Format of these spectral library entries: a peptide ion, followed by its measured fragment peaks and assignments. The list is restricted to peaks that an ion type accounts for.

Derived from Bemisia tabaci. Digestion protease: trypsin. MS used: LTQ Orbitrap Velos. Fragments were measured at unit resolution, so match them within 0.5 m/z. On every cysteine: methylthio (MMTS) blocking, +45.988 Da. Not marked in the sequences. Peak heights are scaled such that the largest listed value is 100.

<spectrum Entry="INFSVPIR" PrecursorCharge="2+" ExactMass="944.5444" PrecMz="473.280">
<masses>200.17 211.14 228.14 375.41 385.52 386.52 445.35 462.42 464.56 484.38 485.39 543.23 561.23 562.21 571.30 572.38 701.40 718.40 719.40 832.41 833.41</masses>
<heights>2 5 29 20 52 4 11 7 52 24 3 12 14 2 44 7 6 100 18 8 2</heights>
<label>"a2" "b2-NH3" "b2" "b3" "y3" "y3 iso1" "b4-NH3" "b4" "parent-H2O++" "y4" "y4 iso1" "b5-H2O" "b5" "b5 iso1" "y5" "y5 iso1" "y6-NH3" "y6" "y6 iso1" "y7" "y7 iso1"</label>
</spectrum>
Chance of being right: 99%

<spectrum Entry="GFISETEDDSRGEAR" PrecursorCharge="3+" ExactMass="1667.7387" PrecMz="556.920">
<masses>177.06 205.05 338.45 405.41 453.38 489.02 534.28 568.30 623.85 632.92 667.43 676.40 724.00 732.96</masses>
<heights>3 5 3 3 2 22 3 20 3 16 10 100 5 54</heights>
<label>"a2" "b2" "y6++" "b4" "y8++" "b9-H2O++ or y13+++" "b5" "y10++" "y11-H2O++" "y11++" "y12-H2O++" "y12++" "y13-H2O++" "y13++"</label>
</spectrum>
Chance of being right: 99%

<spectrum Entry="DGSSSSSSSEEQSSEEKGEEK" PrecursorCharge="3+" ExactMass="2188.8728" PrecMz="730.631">
<masses>521.25 673.29 695.28 704.97 791.96 835.48 879.03 922.51 965.97 1009.48</masses>
<heights>3 14 8 5 32 47 79 76 100 20</heights>
<label>"b6" "y19+++" "b8" "y12++" "y14++ or b16-H2O++" "y15++" "y16++" "y17++" "y18++" "y19++"</label>
</spectrum>
Chance of being right: 99%

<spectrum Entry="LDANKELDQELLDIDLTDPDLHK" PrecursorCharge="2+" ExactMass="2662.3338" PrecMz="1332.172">
<masses>609.28 610.32 881.16 899.37 900.47 938.33 939.47 1053.45 1054.43 1139.37 1156.46 1166.52 1167.46 1218.03 1252.50 1263.52 1269.31 1270.41 1281.44 1282.54 1365.54 1382.58 1383.48 1480.54 1497.49 1498.62 1507.63 1508.61 1610.63 1611.65 1636.60 1637.75 1725.70 1726.64 1747.72 1748.57 1764.66 1765.66 1879.77 1880.72 1921.73 1922.88 1939.80</masses>
<heights>100 27 11 44 16 44 22 33 24 9 22 65 25 73 14 10 27 21 64 18 11 41 27 11 84 51 25 10 25 27 14 9 41 40 30 27 32 30 16 15 12 10 12</heights>
<label>"y5" "y5 iso1" "b8-H2O" "b8" "b8 iso1" "y8" "y8 iso1" "y9" "y9 iso1" "b10-NH3" "b10" "y10" "y10 iso1" "y21++" "b11-NH3" "y11-H2O" "b11" "b11 iso1" "y11" "y11 iso1" "b12-NH3" "b12" "b12 iso1" "b13-NH3" "b13" "b13 iso1" "y13" "y13 iso1" "b14" "b14 iso1" "y14" "y14 iso1" "b15" "b15 iso1" "y15-NH3" "y15-NH3 iso1" "y15" "y15 iso1" "y16" "y16 iso1" "b17-H2O" "b17-H2O iso1" "b17"</label>
</spectrum>
Chance of being right: 99%

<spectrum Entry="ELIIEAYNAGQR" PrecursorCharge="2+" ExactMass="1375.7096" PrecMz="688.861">
<masses>243.20 431.41 469.39 511.31 545.24 567.80 580.35 598.42 651.44 669.46 670.51 679.63 708.36 709.38 779.36 780.39 814.53 832.36 833.47 908.33 909.37 946.47 1017.37 1021.38 1022.37 1134.43</masses>
<heights>14 26 15 12 47 18 18 20 17 31 17 98 80 12 83 15 9 24 11 100 23 10 18 72 13 13</heights>
<label>"b2" "y4" "b4" "y9++" "y5" "y10++" "b5-H2O" "b5" "b6-H2O" "b6" "b6 iso1" "parent-H2O++" "y6" "y6 iso1" "y7" "y7 iso1" "b7-H2O" "b7" "b7 iso1" "y8" "y8 iso1" "b8" "b9" "y9" "y9 iso1" "y10"</label>
</spectrum>
Chance of being right: 99%

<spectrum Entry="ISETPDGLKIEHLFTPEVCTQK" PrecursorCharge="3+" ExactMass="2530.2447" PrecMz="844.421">
<masses>660.94 674.99 717.51 777.81 791.10 795.25 807.07 832.61 850.28 890.25 916.47 945.13 951.31 952.41 1002.68 1051.12 1098.34 1099.39 1101.76 1166.15 1193.22 1209.98 1211.34</masses>
<heights>16 6 25 15 21 7 35 51 16 9 6 14 20 12 6 100 29 20 27 21 7 14 10</heights>
<label>"b12++" "y11++" "b13++" "y20+++" "b14++" "b8-H2O" "y21+++" "b15-H2O++" "y7" "b16++" "y15++" "y16++" "y8" "y8 iso1" "y17++" "y18++" "y9" "y9 iso1" "y19++" "y20++" "b21++" "y21++" "y10"</label>
</spectrum>
Chance of being right: 99%